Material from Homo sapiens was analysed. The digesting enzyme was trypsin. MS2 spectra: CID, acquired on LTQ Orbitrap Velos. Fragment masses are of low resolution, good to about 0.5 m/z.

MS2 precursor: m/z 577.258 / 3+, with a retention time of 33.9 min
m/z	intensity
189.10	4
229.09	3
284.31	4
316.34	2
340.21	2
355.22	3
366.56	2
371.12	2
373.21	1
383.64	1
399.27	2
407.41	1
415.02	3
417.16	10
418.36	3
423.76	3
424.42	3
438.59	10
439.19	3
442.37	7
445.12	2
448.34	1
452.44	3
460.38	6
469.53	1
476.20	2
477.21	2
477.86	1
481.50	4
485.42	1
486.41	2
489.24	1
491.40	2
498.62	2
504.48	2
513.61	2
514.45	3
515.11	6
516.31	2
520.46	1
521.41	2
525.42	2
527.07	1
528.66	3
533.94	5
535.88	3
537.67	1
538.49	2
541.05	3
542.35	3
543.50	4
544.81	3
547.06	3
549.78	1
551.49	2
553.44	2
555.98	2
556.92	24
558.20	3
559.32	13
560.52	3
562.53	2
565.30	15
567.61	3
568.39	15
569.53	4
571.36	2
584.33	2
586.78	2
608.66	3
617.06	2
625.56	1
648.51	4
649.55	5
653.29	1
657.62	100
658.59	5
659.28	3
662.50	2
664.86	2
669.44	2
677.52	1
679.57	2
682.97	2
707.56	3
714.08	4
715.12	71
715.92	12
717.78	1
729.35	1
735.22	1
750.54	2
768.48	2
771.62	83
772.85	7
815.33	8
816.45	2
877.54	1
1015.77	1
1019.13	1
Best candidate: TSIDPSPESHEVM[Oxidation]ER
Match confidence: 0.99
PTMs: oxidation on M13; Formula: C70H112N20O29S; From protein: Shugoshin 2 (SGO2, Q562F6); Measured neutral mass: 1728.752 Da
Fragment annotation: 189.10 [b2], 399.27 [b4-18], 417.16 [b4], 418.36 [b4 isotope], 438.59 [y11^3], 452.44 [y7^2], 565.30 [y9^2], 657.62 [y11^2], 715.12 [y12^2], 771.62 [y13^2]